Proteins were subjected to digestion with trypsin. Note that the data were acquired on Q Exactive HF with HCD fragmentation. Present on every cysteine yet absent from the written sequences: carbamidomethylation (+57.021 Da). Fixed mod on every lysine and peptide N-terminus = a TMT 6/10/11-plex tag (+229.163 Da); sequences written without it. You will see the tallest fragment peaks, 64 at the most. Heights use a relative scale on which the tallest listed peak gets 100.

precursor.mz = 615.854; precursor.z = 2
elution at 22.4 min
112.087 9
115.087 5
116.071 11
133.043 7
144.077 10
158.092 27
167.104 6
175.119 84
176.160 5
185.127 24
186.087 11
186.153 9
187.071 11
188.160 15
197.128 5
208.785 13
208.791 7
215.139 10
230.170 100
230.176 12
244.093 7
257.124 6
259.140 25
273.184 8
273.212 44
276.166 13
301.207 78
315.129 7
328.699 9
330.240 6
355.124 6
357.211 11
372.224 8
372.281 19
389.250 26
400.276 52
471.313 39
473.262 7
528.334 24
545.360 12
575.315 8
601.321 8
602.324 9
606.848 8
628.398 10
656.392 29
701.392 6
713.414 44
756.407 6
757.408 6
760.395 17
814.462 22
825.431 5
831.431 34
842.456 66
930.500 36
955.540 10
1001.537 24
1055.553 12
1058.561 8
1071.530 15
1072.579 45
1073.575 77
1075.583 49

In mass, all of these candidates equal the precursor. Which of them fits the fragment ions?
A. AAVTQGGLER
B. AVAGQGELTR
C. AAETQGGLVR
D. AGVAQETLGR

Result: B, AVAGQGELTR.

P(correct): 99%
Identified fragments: y1 = 175.119; y2 = 276.166; y3 = 389.250; y5 = 575.315; y7 = 760.395; y8 = 831.431; y9 = 930.500; b1 = 301.207; b2 = 400.276; b3 = 471.313; b4 = 528.334; b5 = 656.392; b6 = 713.414; b7 = 842.456; b8 = 955.540; y1-NH3 = 158.092; y2-NH3 = 259.140; y3-NH3 = 372.224; b7-NH3 = 825.431; a1 = 273.212; a2 = 372.281; a5 = 628.398; a7 = 814.462; precursor-H2O^2 = 606.848; internal-GQ = 186.087; internal-GE = 187.071; internal-LT-H2O = 197.128; internal-LT = 215.139; internal-AGQ = 257.124; internal-QGE = 315.129; Imm-R-NH3 = 112.087; tag ion = 230.170